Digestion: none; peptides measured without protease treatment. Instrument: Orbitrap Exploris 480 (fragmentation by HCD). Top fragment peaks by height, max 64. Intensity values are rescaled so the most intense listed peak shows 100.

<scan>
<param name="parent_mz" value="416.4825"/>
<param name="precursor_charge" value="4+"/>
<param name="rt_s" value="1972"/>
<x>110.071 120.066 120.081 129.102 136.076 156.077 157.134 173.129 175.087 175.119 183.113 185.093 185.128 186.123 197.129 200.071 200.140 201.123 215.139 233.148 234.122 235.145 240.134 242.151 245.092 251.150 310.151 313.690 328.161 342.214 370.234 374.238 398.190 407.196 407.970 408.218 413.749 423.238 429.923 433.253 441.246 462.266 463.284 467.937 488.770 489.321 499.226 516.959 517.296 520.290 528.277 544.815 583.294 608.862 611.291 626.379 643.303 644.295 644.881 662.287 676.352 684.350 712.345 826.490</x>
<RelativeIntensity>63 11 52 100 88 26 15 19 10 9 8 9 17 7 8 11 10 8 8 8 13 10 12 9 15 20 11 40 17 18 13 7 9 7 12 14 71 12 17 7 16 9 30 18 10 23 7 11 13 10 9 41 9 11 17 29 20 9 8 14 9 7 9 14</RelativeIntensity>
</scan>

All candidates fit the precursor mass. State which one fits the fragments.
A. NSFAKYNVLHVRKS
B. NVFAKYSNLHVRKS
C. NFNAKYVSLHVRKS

Answer: C
b and y ions that find a matching peak: 5 for A, 5 for B and 11 for C.

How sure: confident
Peak assignments:
110.071,imm H
120.081,imm F
136.076,imm Y
173.129,internal-SL-CO
183.113,internal-SL-H2O
200.140,internal-AK
201.123,internal-SL
234.122,a2
245.092,b2-NH3
251.150,internal-LH
313.690,y5++
370.234,y6++
413.749,y7++
429.923,y11+++
463.284,y8++
467.937,y12+++
516.959,y13+++
517.296,y13+++ 13C
544.815,y9++
608.862,y10++
626.379,y5
826.490,y7
Likely co-fragmented peptide: KNVADDYIHTA [z=3] - y3 328.161, b3 342.214, y4 441.246, b5 528.277, b6 643.303